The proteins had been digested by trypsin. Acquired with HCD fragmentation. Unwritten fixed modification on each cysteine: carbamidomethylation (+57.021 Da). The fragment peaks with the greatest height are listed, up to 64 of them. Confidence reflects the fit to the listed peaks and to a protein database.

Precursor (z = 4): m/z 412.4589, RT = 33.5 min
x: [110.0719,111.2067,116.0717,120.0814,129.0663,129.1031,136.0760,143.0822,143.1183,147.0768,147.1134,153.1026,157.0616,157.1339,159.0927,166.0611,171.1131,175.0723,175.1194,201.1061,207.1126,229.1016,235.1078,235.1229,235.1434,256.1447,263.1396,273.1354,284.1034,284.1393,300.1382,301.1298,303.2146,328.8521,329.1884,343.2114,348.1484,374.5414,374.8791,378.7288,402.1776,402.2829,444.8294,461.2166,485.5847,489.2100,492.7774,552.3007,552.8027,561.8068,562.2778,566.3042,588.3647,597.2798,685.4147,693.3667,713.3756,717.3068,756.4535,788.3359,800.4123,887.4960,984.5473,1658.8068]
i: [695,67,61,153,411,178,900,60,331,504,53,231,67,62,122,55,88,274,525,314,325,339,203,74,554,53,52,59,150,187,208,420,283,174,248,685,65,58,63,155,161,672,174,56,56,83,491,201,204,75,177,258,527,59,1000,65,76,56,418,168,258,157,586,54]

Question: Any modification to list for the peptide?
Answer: No reportable modification.

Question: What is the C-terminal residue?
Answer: It is arginine (R).

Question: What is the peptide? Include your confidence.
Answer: SSSTYHPMAPWVKR
Estimated confidence: 99%

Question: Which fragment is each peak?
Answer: y1 175.1194; y2 303.2146; y3 402.2829; y4 588.3647; y5 685.4147; y5^2 343.2114; y6 756.4535; y6^2 378.7288; y7 887.4960; y8 984.5473; y8^2 492.7774; y8^3 328.8521; y9^3 374.5414; y11^2 693.3667; b2 175.0723; b2-18 157.0616; a2 147.0768; internal PM-28 201.1061; internal PM 229.1016; internal PW-28 256.1447; internal YH-28 273.1354; internal PW 284.1393; internal PMA 300.1382; internal YH 301.1298; internal TYH 402.1776; internal STYH 489.2100; immonium H 110.0719; immonium Y 136.0760; immonium W 159.0927; y9^3 13C 374.8791

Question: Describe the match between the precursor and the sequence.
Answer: A theoretical m/z of 412.4582 puts the error at +1.8 ppm.

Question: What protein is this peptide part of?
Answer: Neuronal acetylcholine receptor subunit beta-3 (CHRNB3, Q05901), residues 324 to 337.

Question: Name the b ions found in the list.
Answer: b2.

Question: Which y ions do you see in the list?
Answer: y1, y2, y3, y4, y5, y6, y7, y8, y9 and y11.